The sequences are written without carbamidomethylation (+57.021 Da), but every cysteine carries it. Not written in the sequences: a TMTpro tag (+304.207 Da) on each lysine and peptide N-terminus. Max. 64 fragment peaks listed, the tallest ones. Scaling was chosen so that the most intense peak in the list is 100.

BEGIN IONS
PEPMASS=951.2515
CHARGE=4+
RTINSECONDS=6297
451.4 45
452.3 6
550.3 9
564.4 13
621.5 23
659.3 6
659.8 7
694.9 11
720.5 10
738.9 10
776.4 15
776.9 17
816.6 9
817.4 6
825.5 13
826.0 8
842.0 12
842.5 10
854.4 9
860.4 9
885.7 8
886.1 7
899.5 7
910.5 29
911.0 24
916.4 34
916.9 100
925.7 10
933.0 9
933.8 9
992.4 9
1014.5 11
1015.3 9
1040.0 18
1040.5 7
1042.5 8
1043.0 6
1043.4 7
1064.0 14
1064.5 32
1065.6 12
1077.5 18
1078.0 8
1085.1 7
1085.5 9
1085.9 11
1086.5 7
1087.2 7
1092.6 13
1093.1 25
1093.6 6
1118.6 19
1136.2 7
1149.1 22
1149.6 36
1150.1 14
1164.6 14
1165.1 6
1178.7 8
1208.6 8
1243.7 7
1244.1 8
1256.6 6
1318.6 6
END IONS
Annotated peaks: 451.4 is y1 +K, 550.3 is y2 +V, 621.5 is y3 +A, 825.5 is y13²⁺, 910.5 is y15²⁺ +IG, 1042.5 is y17²⁺ +YT, 1085.9 is y18²⁺ +S, 992.4 is b17²⁺, 1149.1 is b21²⁺, 899.5 is b6-H2O, 776.4 is a5, 452.3 is y1+i
Best candidate: VDGEVLEDGVASGVSYTIGSGELLEGIDDAVK
P(correct): 90%
Modified residues: only the fixed ones; Precursor mass error: +1.7 ppm; Share of listed intensity explained: 22%; Bonds covered: 8 of 31; Measured neutral mass: 3800.977 Da

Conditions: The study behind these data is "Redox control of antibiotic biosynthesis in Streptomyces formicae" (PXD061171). Species of origin: Streptomyces formicae. Experimental condition: material: whole-cell biomass; medium: SFM agar; time: 5 days growth. Digest: trypsin. How were the spectra acquired? On Orbitrap Eclipse, using CID. Fragment m/z values are accurate only to about 0.5.